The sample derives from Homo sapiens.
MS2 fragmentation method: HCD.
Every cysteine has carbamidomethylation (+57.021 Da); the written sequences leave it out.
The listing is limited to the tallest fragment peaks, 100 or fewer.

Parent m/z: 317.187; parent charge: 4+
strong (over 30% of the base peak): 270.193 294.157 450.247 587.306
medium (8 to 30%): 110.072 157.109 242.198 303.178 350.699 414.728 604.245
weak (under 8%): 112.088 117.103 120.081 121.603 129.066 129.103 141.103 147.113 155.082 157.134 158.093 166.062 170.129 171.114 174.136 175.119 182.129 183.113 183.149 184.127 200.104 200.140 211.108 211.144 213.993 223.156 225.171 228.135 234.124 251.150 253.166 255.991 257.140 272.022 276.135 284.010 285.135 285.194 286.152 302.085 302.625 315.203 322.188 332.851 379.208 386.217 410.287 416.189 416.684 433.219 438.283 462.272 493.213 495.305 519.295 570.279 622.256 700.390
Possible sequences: {"RLPAGAIHFQR": "99%"}
Mods: none | Share of listed intensity explained: 80% | From protein: Protein OS-9 (OS9, Q13438) | Species: Homo sapiens | Order not shown by the fragments: R1-L2
Fragment ions:
- 110.072: imm(H)
- 112.088: imm(R-NH3)
- 120.081: imm(F)
- 129.066: internal AG
- 157.109: y1-H2O+
- 158.093: y1-NH3+
- 175.119: y1+
- 183.149: internal LP-CO
- 184.127: b3++
- 200.104: internal AGA
- 211.144: internal LP
- 223.156: internal IH-CO
- 242.198: a2+
- 251.150: internal IH
- 253.166: b2-NH3+
- 257.140: internal HF-CO
- 270.193: b2+
- 276.135: internal FQ
- 285.135: internal HF
- 286.152: y2-NH3+
- 294.157: y4++
- 303.178: y2+
- 322.188: internal AIH
- 332.851: y9+++
- 350.699: y5++
- 379.208: internal GAIH
- 386.217: y6++
- 410.287: a4+
- 414.728: y7++
- 433.219: y3-NH3+
- 438.283: b4+
- 450.247: y3+
- 495.305: b5+
- 570.279: y4-NH3+
- 587.306: y4+
- 700.390: y5+